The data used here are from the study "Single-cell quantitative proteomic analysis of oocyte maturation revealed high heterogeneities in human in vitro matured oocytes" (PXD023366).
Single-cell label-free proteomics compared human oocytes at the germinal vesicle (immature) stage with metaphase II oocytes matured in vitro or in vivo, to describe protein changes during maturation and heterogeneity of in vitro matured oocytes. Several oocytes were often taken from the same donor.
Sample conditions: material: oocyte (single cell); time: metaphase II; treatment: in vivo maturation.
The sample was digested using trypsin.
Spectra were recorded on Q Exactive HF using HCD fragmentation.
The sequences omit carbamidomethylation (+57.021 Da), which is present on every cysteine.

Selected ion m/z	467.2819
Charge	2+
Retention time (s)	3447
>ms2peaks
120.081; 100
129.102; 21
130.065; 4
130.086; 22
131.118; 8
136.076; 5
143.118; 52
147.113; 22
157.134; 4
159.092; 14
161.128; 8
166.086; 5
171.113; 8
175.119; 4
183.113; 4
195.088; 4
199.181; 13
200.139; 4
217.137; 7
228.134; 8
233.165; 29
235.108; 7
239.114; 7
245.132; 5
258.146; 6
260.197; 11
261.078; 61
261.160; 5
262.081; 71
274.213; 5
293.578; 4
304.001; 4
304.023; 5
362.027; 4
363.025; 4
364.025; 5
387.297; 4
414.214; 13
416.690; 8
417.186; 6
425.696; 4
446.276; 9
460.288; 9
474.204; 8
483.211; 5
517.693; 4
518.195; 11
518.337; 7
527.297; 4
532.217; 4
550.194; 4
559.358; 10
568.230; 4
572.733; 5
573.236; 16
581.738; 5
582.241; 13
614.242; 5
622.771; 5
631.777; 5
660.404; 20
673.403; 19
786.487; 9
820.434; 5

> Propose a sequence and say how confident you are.
FLNLWLK
Estimated confidence: 0.99

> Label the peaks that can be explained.
120.081: Imm-F, 129.102: y_1-H2O, 130.086: y_1-NH3, 147.113: y_1, 159.092: Imm-W, 233.165: a_2, 260.197: y_2, 261.160: b_2, 414.214: internal NLW, 446.276: y_3, 527.297: internal LNLW, 559.358: y_4, 673.403: y_5, 786.487: y_6

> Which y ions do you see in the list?
y1, y2, y3, y4, y5 and y6.

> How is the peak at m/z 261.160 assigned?
Ion b_2 is the peak at m/z 261.160: the first 2 residues (FL), charge 1+.

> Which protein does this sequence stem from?
Mitotic checkpoint serine/threonine-protein kinase BUB1 beta (BUB1B, O60566), residues 121 to 127.

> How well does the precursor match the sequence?
The expected m/z is 467.2815, making the error +0.9 ppm.